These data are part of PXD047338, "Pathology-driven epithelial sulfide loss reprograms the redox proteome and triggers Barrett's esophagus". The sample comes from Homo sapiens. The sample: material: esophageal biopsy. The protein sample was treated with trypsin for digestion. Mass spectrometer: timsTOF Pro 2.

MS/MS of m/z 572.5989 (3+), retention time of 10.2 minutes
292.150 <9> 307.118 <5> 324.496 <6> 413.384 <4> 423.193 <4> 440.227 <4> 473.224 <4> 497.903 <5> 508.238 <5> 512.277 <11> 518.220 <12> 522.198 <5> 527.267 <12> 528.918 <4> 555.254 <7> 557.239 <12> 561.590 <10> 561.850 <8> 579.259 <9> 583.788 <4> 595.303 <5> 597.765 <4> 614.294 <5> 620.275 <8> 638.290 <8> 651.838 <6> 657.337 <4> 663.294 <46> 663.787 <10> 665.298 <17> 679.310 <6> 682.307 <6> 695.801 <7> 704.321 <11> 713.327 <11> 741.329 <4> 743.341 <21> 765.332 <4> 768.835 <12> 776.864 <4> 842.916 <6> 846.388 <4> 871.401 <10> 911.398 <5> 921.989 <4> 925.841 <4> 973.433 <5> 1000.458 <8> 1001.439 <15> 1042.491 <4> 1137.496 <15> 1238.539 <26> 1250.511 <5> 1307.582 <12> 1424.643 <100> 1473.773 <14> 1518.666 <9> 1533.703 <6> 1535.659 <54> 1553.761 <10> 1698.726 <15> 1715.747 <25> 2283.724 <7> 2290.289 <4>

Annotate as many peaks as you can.
* 423.193 = b7(2+)
* 527.267 = y5
* 638.290 = y6-H2O
* 663.294 = y12(2+)
* 665.298 = b12-H2O(2+)
* 704.321 = y13-NH3(2+)
* 743.341 = y7
* 776.864 = y14(2+)
* 871.401 = y8
* 973.433 = b8
* 1000.458 = y9
* 1137.496 = y10
* 1238.539 = y11
* 1307.582 = y12-H2O
* 1424.643 = y13
* 1535.659 = y14-NH3

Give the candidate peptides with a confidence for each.
YQVSTHEQSESAHGR
Match probability: 0.99
Also possible: none

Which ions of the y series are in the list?
y5, y7, y8, y9, y10, y11, y12, y13 and y14.

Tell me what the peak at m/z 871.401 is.
At m/z 871.401: y8, corresponding to the last 8 residues (QSESAHGR), charge 1+.

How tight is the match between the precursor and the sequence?
The calculated m/z comes out at 572.5959, for an error of +5.2 ppm.

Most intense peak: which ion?
The ion y13 accounts for m/z 1424.643: the last 13 residues (VSTHEQSESAHGR), charge 1+.